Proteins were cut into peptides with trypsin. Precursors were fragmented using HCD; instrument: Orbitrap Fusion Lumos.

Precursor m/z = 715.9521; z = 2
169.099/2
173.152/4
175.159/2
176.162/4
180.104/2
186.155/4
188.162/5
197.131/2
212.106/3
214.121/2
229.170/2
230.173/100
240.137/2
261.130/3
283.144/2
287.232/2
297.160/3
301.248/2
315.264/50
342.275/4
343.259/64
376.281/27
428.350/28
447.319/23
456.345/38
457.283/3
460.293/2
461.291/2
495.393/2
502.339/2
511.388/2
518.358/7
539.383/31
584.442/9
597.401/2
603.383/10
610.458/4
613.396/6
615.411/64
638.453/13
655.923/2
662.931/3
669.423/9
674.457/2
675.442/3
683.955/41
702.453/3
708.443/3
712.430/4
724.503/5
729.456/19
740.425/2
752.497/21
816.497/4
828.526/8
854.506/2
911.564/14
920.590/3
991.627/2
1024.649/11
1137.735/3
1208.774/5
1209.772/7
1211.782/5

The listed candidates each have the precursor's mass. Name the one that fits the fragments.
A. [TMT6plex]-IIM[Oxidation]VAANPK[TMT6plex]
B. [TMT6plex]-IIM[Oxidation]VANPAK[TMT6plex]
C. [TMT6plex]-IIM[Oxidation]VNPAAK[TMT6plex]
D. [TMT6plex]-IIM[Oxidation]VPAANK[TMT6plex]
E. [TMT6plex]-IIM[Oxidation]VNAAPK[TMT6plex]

[TMT6plex]-IIM[Oxidation]VNPAAK[TMT6plex], candidate C. Matched b and y fragment ions: 7 for A, 8 for B, 11 for C, 7 for D and 9 for E.

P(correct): 0.99
Annotation: PA internal (169.10); NP internal (212.11); VN internal (214.12); cleaved tag (230.17); PAA internal (240.14); IM[Oxidation] internal (261.13); NPA internal (283.14); a(1)+ (315.26); b(1)+ (343.26); y(1)+ (376.28); a(2)+ (428.35); y(2)+ (447.32); b(2)+ (456.35); y(3)+ (518.36); b(3)-CH4SO+ (539.38); y(4)-H2O+ (597.40); b(3)+ (603.38); y(4)+ (615.41); b(4)-CH4SO+ (638.45); a(4)+ (674.46); parent-CH4SO++ (683.96); b(4)+ (702.45); y(5)-NH3+ (712.43); y(5)+ (729.46); b(5)-CH4SO+ (752.50); b(5)+ (816.50); y(6)+ (828.53); y(7)-CH4SO+ (911.56); b(7)-CH4SO+ (920.59); b(8)-CH4SO+ (991.63); y(8)-CH4SO+ (1024.65)